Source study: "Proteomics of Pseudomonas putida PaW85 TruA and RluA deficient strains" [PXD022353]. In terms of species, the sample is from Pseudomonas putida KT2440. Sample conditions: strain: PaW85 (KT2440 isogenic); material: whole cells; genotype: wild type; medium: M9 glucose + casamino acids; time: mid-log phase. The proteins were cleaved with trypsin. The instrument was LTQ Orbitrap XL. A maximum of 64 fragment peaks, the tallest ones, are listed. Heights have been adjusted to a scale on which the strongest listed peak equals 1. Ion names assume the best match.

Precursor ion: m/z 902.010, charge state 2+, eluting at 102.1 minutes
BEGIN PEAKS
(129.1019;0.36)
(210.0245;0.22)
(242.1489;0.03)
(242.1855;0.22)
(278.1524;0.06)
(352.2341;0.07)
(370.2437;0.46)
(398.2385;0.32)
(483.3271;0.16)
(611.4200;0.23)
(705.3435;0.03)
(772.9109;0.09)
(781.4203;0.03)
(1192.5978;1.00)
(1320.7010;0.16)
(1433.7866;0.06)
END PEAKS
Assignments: 278.15 y2, 1192.60 y10, 1320.70 y11, 1433.79 y12, 781.42 y13++, 242.19 b2, 370.24 b3, 483.33 b4, 611.42 b5, 129.10 y1-H2O, 772.91 y13-NH3++, 352.23 b3-H2O, 242.15 internal-QL
Match: IKQLKPYQVNAELMK
Certainty: fairly high
Modifications: none
Elemental formula: C82H139N21O22S
Monoisotopic mass: 1802.0124 Da
Matched intensity: 84%
Bond coverage: 5 of 14
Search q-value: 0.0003
Taxon: Pseudomonas putida